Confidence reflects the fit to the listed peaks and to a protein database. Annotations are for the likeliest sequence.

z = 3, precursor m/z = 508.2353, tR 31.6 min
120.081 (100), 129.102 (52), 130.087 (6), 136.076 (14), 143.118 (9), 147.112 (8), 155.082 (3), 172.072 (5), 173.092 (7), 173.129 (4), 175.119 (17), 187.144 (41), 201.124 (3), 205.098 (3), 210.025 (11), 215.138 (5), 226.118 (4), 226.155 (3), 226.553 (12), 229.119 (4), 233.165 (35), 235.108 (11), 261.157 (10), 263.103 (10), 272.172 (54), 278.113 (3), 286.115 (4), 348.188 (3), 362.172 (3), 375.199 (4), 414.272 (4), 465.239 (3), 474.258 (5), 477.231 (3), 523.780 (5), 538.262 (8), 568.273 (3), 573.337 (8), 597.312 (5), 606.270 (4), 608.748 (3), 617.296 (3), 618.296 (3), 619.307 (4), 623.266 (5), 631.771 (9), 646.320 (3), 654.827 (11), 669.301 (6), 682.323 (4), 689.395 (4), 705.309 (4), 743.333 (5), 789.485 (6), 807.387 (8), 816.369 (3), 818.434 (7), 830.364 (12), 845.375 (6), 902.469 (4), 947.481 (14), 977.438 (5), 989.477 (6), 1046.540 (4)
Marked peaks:
147.112 y1
348.188 y3
477.231 y4
606.270 y5
743.333 y6
830.364 y7
977.438 y8
705.309 y12^2
261.157 b2
631.771 b11^2
129.102 y1-H2O
130.087 y1-NH3
623.266 b11-NH3^2
233.165 a2
286.115 GNN internal
120.081 immonium F
Proposed peptides:
  LFGNNFSHEESNK, probability 0.99
PTMs: none
Theoretical neutral mass: 1521.6848 Da
Precursor error: -0.5 ppm
Matched intensity: 42%
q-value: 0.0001
Protein: Uncharacterized protein involved in exopolysaccharide biosynthesis (Ferpe_0101, H9U9S0)
Protein positions: 504-516
Taxon: Fervidobacterium pennivorans
Order not shown by the fragments: G3-N5
Likely also present: EAFMYNNK (2+), giving y3 375.199, y4 538.262, y5 669.301, y6 816.369

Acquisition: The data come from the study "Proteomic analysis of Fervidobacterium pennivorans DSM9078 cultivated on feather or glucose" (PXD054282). Species sampled: Fervidobacterium pennivorans DSM 9078. Recorded for this sample: strain: DSM 9078; genome: CP003260. The protease used was trypsin. The data come from Orbitrap Exploris 480.